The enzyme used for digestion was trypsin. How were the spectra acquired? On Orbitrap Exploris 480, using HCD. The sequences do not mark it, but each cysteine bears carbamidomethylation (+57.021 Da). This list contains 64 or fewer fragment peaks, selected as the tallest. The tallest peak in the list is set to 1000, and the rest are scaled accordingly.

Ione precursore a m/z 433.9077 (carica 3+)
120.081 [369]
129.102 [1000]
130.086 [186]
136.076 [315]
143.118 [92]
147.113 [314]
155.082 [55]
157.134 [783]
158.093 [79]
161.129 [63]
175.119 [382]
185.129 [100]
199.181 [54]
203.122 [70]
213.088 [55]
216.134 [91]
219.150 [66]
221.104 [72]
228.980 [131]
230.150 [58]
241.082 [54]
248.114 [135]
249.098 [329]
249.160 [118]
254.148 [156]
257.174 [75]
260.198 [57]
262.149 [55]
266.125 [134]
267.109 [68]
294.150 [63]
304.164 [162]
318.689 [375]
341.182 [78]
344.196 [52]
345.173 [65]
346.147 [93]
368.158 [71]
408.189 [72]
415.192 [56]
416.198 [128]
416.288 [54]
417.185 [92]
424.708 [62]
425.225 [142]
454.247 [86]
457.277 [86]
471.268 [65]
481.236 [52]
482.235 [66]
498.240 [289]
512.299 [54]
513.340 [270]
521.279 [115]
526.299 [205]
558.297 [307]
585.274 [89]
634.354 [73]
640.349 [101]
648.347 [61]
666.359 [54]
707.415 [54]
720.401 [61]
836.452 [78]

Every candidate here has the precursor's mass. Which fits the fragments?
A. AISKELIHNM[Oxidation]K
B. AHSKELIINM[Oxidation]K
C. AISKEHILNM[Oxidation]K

Option C: AISKEHILNM[Oxidation]K. Matched b and y ions by option: 5 for A, 6 for B and 8 for C.

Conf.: secure, 99%
Peaks accounted for: 129.102 = y1-18, 130.086 = y1-17, 147.113 = y1, 157.134 = a2, 185.129 = b2, 230.150 = y2-64, 254.148 = b3-18, 294.150 = y2, 344.196 = y3-64, 408.189 = y3, 457.277 = y4-64, 482.235 = internal SKEH, 521.279 = y4, 526.299 = y9-64(2+), 558.297 = y9(2+), 634.354 = y5, 648.347 = b6-18, 666.359 = b6